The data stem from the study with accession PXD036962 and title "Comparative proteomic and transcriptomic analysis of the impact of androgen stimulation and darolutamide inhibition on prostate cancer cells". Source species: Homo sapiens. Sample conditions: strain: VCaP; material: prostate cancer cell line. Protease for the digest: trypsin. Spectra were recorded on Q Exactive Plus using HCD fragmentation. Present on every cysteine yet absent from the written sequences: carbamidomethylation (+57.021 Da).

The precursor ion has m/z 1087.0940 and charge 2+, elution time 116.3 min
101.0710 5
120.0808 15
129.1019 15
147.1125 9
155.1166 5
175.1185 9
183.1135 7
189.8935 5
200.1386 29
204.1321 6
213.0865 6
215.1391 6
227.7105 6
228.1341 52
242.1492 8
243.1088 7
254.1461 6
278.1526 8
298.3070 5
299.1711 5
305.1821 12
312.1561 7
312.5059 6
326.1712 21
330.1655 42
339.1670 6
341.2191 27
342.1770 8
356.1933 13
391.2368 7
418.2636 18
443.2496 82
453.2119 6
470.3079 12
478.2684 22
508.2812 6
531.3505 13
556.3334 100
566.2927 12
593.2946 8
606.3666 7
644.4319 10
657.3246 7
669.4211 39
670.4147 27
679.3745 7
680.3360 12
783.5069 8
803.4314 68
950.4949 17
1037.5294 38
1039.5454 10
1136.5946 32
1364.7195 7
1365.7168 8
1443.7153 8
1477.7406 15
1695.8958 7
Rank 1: NLIQNLNNIVSFPLDSLMK [very strong, 99%]
Modified residues: none; Share of listed intensity explained: 44%; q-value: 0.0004; From protein: Arf-GAP with SH3 domain, ANK repeat and PH domain-containing protein 3 (ASAP3, Q8TDY4); Protein positions: 115-133; Taxon: Homo sapiens; Precursor neutral mass: 2172.173 Da
Fragment assignments:
101.0710 5 imm(Q)
120.0808 15 imm(F)
129.1019 15 y_1-H2O
147.1125 9 y_1
155.1166 5 unknown
175.1185 9 unknown
183.1135 7 unknown
189.8935 5 unknown
200.1386 29 a_2
204.1321 6 unknown
213.0865 6 unknown
215.1391 6 unknown
227.7105 6 unknown
228.1341 52 b_2
242.1492 8 unknown
243.1088 7 unknown
254.1461 6 unknown
278.1526 8 y_2
298.3070 5 unknown
299.1711 5 unknown
305.1821 12 unknown
312.1561 7 unknown
312.5059 6 unknown
326.1712 21 internal PLD
330.1655 42 unknown
339.1670 6 unknown
341.2191 27 b_3
342.1770 8 internal NLN
356.1933 13 internal IQN
391.2368 7 y_3
418.2636 18 unknown
443.2496 82 unknown
453.2119 6 unknown
470.3079 12 unknown
478.2684 22 y_4
508.2812 6 unknown
531.3505 13 unknown
556.3334 100 unknown
566.2927 12 b_5-NH3
593.2946 8 y_5
606.3666 7 unknown
644.4319 10 unknown
657.3246 7 internal PLDSLM
669.4211 39 unknown
670.4147 27 unknown
679.3745 7 b_6-NH3
680.3360 12 unknown
783.5069 8 unknown
803.4314 68 y_7
950.4949 17 y_8
1037.5294 38 y_9
1039.5454 10 unknown
1136.5946 32 y_10
1364.7195 7 unknown
1365.7168 8 unknown
1443.7153 8 unknown
1477.7406 15 unknown
1695.8958 7 b_15